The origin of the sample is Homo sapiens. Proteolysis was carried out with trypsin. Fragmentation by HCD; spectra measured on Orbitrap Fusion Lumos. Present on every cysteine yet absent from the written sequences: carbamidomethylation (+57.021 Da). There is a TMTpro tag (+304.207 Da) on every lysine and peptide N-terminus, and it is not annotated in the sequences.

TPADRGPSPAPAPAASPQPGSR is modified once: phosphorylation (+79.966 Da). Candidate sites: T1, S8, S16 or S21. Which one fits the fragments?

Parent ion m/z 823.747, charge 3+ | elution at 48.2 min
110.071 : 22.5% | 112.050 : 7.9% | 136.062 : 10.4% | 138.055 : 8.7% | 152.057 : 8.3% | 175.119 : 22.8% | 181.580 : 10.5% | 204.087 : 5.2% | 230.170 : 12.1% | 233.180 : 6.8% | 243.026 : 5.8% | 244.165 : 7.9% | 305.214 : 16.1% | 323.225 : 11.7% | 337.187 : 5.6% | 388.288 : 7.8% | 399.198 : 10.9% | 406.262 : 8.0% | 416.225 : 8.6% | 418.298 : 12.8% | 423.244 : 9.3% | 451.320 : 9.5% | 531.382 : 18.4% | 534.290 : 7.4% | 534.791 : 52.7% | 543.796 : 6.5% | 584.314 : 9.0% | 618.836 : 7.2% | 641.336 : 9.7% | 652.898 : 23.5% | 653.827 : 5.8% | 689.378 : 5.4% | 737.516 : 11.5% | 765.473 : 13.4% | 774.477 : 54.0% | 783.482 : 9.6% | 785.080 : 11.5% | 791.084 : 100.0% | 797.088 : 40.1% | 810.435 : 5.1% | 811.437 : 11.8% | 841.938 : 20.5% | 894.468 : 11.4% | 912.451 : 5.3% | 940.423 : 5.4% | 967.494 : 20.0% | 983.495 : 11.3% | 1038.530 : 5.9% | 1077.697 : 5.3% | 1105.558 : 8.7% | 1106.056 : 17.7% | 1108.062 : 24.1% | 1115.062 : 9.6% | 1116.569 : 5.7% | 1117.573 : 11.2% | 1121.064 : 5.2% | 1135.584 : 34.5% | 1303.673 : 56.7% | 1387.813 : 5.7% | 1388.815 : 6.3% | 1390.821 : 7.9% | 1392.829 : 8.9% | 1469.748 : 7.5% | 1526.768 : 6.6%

Modification at S8 explains b1 at 406.262, b5 2+ at 423.244 and b4 at 689.378; modification at T1 does not. Ion evidence (y10 at 967.494, y12 at 1135.584 and y14 at 1303.673) fits S8, not S16. Placement on S8 fits y10 at 967.494, y12 at 1135.584 and y14 at 1303.673; placement on S21 does not. The residue carrying it is S8: TPADRGPS(ph)PAPAPAASPQPGSR.

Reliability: almost certain, 99%
Marked peaks: 791.084 is prec-H3PO4 3+, 1303.673 is y14, 534.791 is b8-H3PO4 2+, 1135.584 is y12, 175.119 is y1, 841.938 is y18-H3PO4 2+, 967.494 is y10, 305.214 is whole tag, 983.495 is y21-H3PO4 2+, 1117.573 is y12-H2O, 399.198 is y4-NH3, 641.336 is y6, 423.244 is b5 2+, 416.225 is y4, 406.262 is b1, 1469.748 is y16-H3PO4, 618.836 is b10-H3PO4 2+, 1526.768 is y17-H3PO4, 1038.530 is y11, 337.187 is internal-PAPA, 689.378 is b4